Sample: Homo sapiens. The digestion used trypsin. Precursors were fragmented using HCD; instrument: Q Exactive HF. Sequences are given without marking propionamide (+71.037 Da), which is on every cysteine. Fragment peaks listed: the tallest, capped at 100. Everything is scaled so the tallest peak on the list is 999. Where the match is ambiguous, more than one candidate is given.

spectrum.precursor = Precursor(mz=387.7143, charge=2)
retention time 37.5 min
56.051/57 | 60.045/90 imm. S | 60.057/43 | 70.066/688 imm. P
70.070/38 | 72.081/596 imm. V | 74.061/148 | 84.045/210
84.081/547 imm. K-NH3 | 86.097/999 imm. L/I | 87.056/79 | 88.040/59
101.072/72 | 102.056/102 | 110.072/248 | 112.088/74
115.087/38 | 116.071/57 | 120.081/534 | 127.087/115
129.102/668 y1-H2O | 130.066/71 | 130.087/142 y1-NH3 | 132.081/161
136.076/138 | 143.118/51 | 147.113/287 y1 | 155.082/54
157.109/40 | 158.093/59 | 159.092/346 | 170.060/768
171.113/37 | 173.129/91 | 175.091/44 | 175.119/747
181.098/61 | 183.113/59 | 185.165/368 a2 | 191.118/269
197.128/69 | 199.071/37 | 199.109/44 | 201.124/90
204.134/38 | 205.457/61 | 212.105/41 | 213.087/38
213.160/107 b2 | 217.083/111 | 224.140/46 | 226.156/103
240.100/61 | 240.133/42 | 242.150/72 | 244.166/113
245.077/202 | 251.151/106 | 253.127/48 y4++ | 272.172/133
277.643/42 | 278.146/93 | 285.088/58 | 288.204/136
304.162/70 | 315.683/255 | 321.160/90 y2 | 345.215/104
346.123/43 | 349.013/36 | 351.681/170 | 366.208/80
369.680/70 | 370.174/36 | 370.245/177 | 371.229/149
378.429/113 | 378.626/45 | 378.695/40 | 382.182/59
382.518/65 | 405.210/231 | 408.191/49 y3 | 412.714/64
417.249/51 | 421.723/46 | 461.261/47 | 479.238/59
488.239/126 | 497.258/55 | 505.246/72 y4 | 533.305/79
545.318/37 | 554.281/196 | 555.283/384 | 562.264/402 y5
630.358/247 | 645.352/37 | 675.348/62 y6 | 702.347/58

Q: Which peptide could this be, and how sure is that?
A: VLGPSCK, probability 0.99

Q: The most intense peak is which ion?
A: m/z 86.097 corresponds to imm. L/I, i.e. the immonium ion of leucine or isoleucine.

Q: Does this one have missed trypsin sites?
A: None were missed.